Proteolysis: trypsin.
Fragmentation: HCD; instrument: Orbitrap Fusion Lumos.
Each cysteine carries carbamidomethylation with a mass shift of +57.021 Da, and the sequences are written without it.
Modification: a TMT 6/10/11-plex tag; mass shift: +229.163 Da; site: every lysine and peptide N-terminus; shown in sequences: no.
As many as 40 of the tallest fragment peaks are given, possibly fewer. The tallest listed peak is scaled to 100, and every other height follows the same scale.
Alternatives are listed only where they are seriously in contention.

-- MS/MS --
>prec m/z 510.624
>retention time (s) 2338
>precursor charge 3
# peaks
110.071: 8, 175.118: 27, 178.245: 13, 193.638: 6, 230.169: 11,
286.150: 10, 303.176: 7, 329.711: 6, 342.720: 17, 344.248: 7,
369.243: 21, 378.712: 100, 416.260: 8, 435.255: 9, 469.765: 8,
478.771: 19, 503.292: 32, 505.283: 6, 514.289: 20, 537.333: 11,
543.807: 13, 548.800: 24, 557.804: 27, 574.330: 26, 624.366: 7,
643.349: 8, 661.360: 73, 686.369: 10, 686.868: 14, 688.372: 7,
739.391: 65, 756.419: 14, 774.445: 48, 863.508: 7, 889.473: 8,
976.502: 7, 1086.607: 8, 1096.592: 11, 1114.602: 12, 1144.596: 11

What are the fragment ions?
y1 +R = 175.12 | y2 +Q = 303.18 | y3 +I = 416.26 | y4 +S = 503.29 | y5 +A = 574.33 | y6 +S = 661.36 | y7 +I = 774.45 | y8 +N[Deamidated] = 889.47 | y9 +S = 976.50 | y11 +PA = 1144.60 | b1^2 +R = 193.64 | b5 = 756.42 | b5^2 = 378.71 | b6^2 +I = 435.26 | b7^2 +S = 478.77 | b8^2 +A = 514.29 | b9 +S = 1114.60 | b9^2 = 557.80 | y2-NH3 = 286.15 | y6-H2O = 643.35 | b3-NH3 = 537.33 | b4-NH3 = 624.37 | b5-NH3 = 739.39 | b7-H2O^2 = 469.77 | b8-H2O^2 = 505.28 | b9-H2O = 1096.59 | b9-H2O^2 = 548.80 | a9 = 1086.61 | intact tag = 230.17

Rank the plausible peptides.
RPASN[Deamidated]ISASIQR (99%)

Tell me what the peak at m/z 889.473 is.
The ion y8 accounts for m/z 889.473: the last 8 residues (NISASIQR), charge 1+.

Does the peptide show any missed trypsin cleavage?
No site was missed.

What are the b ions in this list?
b1, b5, b6, b7, b8 and b9.